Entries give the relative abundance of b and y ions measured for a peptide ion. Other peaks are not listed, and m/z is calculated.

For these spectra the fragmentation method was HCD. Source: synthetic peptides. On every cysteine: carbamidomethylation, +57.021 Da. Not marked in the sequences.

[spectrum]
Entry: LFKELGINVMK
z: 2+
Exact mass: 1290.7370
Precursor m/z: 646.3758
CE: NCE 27
m/e|Int.|annotation
147.113|120|y1+
261.160|130|b2+
278.153|130|y2+
377.222|40|y3+
389.255|60|b3+
458.269|30|b8++
491.265|120|y4+
516.299|1000|y9++
518.297|240|b4+
589.834|370|y10++
604.349|50|y5+
631.381|120|b5+
661.370|420|y6+
688.403|30|b6+
774.454|420|y7+
801.487|50|b7+
903.497|600|y8+
915.530|50|b8+
1014.598|80|b9+
1031.592|370|y9+
1145.639|40|b10+
1178.660|30|y10+

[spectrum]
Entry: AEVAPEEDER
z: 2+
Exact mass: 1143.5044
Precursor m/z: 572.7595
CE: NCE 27
m/e|Int.|annotation
175.119|10|y1+
201.087|410|b2+
300.155|430|b3+
304.162|80|y2+
371.193|130|b4+
387.667|400|y6++
423.185|100|y7++
472.720|10|y8++
548.231|30|y4+
677.274|30|y5+
774.326|1000|y6+
845.364|360|y7+
944.432|220|y8+

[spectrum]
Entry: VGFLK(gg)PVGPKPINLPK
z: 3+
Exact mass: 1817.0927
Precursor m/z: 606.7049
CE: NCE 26
m/e|Int.|annotation
147.113|22|y1+
157.097|77|b2+
244.166|143|y2+
304.166|231|b3+
417.250|44|b4+
453.792|22|y8++
482.303|44|y9++
569.343|44|b10++
580.364|593|y11++
659.388|132|b5+
681.429|77|y6+
701.432|1000|y12++
731.432|44|b13++
756.440|22|b6+
757.974|846|y13++
787.974|88|b14++
831.509|385|y14++
860.019|890|y15++
963.599|33|y9+
1159.720|176|y11+

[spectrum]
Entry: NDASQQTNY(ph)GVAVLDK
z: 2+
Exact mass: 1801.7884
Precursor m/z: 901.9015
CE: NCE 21
m/e|Int.|annotation
147.113|80|y1+
230.077|80|b2+
262.140|310|y2+
301.114|290|b3+
375.224|1000|y3+
388.146|100|b4+
474.292|260|y4+
516.205|110|b5+
545.329|530|y5+
644.263|280|b6+
701.419|190|y7+
708.332|230|y12++
745.311|80|b7+
751.848|330|y13++
787.367|220|y14++
844.880|190|y15++
944.449|80|y8+
1058.492|260|y9+
1102.384|70|b9+
1159.539|630|y10+
1258.474|230|b11+
1287.598|80|y11+
1329.511|110|b12+
1428.579|470|b13+
1502.689|190|y13+
1656.690|70|b15+

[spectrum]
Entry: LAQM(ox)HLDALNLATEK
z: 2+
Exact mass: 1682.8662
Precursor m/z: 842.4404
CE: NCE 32
m/e|Int.|annotation
147.113|564|y1+
185.128|218|b2+
276.155|423|y2+
313.187|539|b3+
377.203|1000|y3+
448.240|628|y4+
448.718|38|b8++
460.222|205|b4+
561.324|256|y5+
562.282|423|b10++
597.281|308|b5+
612.833|359|y11++
618.824|154|b11++
654.342|192|b12++
675.367|359|y6+
686.350|231|y12++
704.866|26|b13++
710.365|436|b6+
750.380|90|y13++
769.388|26|b14++
785.898|192|y14++
788.451|205|y7+
825.392|256|b7+
859.488|385|y8+
896.429|282|b8+
974.515|782|y9+
1009.514|205|b9+
1087.599|577|y10+
1123.556|308|b10+
1224.658|513|y11+
1236.641|115|b11+
1307.678|269|b12+
1371.694|90|y12+
1537.768|26|b14+

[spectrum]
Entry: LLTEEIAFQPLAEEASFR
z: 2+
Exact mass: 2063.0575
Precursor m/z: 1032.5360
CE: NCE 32
m/e|Int.|annotation
175.119|50|y1+
227.175|110|b2+
322.187|10|y2+
328.223|40|b3+
409.219|40|y3+
457.266|50|b4+
480.257|80|y4+
586.308|150|b5+
609.299|90|y5+
699.392|50|b6+
738.342|70|y6+
770.429|40|b7+
804.407|40|y14++
809.379|60|y7+
917.498|20|b8+
922.463|30|y8+
1019.516|1000|y9+
1147.574|340|y10+
1294.643|480|y11+
1365.680|510|y12+
1478.764|140|y13+
1607.806|50|y14+

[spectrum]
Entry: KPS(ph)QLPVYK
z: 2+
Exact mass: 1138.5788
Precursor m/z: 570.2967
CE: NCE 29
m/e|Int.|annotation
147.113|590|y1+
226.155|1000|b2+
310.176|950|y2+
366.178|100|b6++
409.245|70|y3+
506.297|660|y4+
619.381|130|y5+
634.296|490|b5+
747.440|200|y6+
830.417|730|b7+
914.438|360|y7+
993.481|300|b8+
1011.491|110|y8+

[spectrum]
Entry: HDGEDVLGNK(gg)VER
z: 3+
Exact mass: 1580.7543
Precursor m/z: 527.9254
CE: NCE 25
m/e|Int.|annotation
175.119|100|y1+
253.093|70|b2+
304.162|140|y2+
323.188|80|y4++
327.130|40|b6++
380.209|150|y5++
383.672|70|b7++
403.230|240|y3+
408.720|270|y6++
412.183|20|b8++
439.157|20|b4+
465.262|270|y7++
514.796|60|y8++
554.184|420|b5+
572.309|20|y9++
590.273|80|b10++
639.807|20|b11++
645.368|210|y4+
653.253|1000|b6+
665.341|40|y11++
704.329|20|b12++
722.855|70|y12++
759.411|190|y5+
766.337|240|b7+
816.432|800|y6+
823.358|80|b8+
929.516|150|y7+
937.401|60|b9+

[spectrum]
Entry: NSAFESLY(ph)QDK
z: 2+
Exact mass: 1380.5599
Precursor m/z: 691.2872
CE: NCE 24
m/e|Int.|annotation
147.113|70|y1+
202.082|700|b2+
262.140|50|y2+
273.119|700|b3+
390.198|80|y3+
417.176|20|y6++
420.188|190|b4+
549.230|140|b5+
555.231|130|y8++
590.750|110|y9++
633.228|330|y4+
634.266|130|y10++
636.262|40|b6+
746.312|210|y5+
749.346|30|b7+
833.344|890|y6+
962.387|660|y7+
992.376|20|b8+
1109.455|1000|y8+
1180.492|460|y9+
1235.462|30|b10+
1267.524|20|y10+

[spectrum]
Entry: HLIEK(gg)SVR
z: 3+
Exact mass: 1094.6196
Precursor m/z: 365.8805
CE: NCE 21
m/e|Int.|annotation
175.119|130|y1+
181.113|20|y3++
251.150|260|b2+
274.187|170|y2+
302.182|90|y4++
361.219|1000|y3+
364.234|190|b3+
366.704|30|y5++
368.211|120|b5++
411.727|30|b6++
423.246|40|y6++
461.261|10|b7++
479.788|20|y7++
493.277|190|b4+
603.357|60|y4+